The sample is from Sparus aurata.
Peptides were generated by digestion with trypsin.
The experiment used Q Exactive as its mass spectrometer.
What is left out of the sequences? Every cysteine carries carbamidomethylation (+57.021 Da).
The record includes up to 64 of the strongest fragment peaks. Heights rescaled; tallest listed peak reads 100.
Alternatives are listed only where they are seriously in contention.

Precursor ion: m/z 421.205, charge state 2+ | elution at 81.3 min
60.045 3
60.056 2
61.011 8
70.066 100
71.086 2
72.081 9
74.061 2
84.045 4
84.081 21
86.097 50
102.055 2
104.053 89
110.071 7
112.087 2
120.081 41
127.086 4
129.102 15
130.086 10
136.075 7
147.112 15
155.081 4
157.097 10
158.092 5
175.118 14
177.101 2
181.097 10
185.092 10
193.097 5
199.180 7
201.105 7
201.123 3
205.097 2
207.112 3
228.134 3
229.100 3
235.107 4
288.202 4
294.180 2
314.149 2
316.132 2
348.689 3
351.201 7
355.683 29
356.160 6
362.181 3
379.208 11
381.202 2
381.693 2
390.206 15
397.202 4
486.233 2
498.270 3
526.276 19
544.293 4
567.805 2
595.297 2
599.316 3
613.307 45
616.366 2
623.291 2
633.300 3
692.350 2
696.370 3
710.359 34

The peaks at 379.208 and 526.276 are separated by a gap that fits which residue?
For a gap of 147.068, the match is phenylalanine (F), with residue mass 147.068.

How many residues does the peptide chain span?
Its length is 7 residues.

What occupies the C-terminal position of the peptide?
R, arginine.

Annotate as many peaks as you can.
175.118 is y(1) +R | 379.208 is y(3) +GF | 526.276 is y(4) +F | 613.307 is y(5) +S | 710.359 is y(6) +P | 355.683 is y(6)++ | 229.100 is b(2) +MP | 316.132 is b(3) +S | 158.092 is y(1)-NH3 | 362.181 is y(3)-NH3 | 595.297 is y(5)-H2O | 692.350 is y(6)-H2O | 201.105 is a(2) | 157.097 is PS-CO internal | 177.101 is FG-CO internal | 185.092 is PS internal | 205.097 is FG internal | 207.112 is SF-CO internal | 235.107 is SF internal | 60.045 is imm. S | 70.066 is imm. P | 104.053 is imm. M | 112.087 is imm. R-NH3 | 120.081 is imm. F

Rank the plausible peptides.
  MPSFGFR	confident, 99%

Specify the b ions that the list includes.
b2 and b3.

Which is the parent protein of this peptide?
AHNAK nucleoprotein (AHNAK, A0A671VWS5), residues 5051 to 5057.